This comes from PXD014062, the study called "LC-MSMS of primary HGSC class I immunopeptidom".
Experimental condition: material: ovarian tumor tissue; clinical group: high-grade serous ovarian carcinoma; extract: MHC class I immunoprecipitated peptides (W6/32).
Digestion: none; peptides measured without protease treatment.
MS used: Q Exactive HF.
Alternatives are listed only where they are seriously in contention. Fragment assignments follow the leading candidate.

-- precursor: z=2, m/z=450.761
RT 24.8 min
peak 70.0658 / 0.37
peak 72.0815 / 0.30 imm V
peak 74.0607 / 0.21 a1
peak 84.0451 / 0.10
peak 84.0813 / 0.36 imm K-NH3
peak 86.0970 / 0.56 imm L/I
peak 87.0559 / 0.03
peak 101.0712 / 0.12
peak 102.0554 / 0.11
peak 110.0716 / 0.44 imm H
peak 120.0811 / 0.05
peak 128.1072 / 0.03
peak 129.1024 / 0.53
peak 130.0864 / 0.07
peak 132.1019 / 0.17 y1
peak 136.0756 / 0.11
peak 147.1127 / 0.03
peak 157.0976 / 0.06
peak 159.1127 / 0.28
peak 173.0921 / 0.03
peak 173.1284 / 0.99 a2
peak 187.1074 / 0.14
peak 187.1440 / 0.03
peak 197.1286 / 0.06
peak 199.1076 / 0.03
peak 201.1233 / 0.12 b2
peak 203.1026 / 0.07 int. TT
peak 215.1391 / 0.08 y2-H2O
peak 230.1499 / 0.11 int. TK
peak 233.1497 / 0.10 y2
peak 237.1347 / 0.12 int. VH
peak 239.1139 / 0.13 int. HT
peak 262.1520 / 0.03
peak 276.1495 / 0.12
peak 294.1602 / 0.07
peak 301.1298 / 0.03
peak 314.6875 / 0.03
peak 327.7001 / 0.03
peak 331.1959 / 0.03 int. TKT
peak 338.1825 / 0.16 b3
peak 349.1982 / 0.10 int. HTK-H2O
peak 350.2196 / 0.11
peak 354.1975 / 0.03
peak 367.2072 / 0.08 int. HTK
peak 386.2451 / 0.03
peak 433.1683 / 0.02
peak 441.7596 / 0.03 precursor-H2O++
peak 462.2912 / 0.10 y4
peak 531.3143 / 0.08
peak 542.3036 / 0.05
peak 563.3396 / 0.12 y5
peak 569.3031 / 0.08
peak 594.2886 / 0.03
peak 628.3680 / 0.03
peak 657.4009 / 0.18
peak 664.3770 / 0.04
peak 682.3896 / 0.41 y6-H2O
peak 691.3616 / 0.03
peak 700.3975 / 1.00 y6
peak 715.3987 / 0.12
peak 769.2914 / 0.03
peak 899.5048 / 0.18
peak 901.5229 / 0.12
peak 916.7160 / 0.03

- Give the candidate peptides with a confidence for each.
  TVHTKTTL
Confidence: almost certain

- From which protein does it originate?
  Sorting nexin-5 (SNX5, Q9Y5X3), residues 48 to 55.

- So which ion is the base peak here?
  You are looking at y6 at m/z 700.3975, which corresponds to the last 6 residues (HTKTTL), charge 1+.

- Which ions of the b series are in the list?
  b2 and b3.